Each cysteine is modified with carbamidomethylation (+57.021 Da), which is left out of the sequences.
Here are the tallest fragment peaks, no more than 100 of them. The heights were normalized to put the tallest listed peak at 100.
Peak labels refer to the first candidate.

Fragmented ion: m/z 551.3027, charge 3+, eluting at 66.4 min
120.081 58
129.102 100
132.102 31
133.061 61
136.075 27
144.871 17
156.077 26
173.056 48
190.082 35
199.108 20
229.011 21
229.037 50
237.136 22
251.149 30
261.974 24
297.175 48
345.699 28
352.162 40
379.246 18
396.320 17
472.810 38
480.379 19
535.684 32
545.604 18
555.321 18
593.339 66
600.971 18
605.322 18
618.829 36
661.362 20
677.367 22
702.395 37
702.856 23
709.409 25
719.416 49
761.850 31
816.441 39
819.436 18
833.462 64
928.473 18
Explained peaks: 593.34 is b5, 833.46 is y7, 133.06 is y1, 120.08 is imm. F, 719.42 is y6, 173.06 is y2-NH3, 297.18 is b5^2, 352.16 is internal HVD, 816.44 is y7-NH3, 702.40 is y6-NH3, 618.83 is b10^2, 190.08 is y2, 251.15 is internal LH, 345.70 is b6^2, 237.14 is internal HV, 379.25 is b3, 819.44 is b7, 555.32 is y5-NH3
Leading candidate: KLHVDPENFRLLGN 99%
Elemental formula: C74H118N22O21; Calculated monoisotopic mass: 1650.8842 Da; Bond coverage: 8 of 13; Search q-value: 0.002; Measured neutral mass: 1650.886 Da; Order taken from the database: K1-H3, V4-D5, F9-R10

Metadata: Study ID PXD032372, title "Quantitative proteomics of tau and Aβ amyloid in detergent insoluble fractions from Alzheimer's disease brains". Organism of origin: Homo sapiens. Conditions of this sample: material: frontal cortex; clinical group: Alzheimer's disease. Cleaved with Lys-N. Recorded with HCD fragmentation (instrument: Orbitrap Eclipse).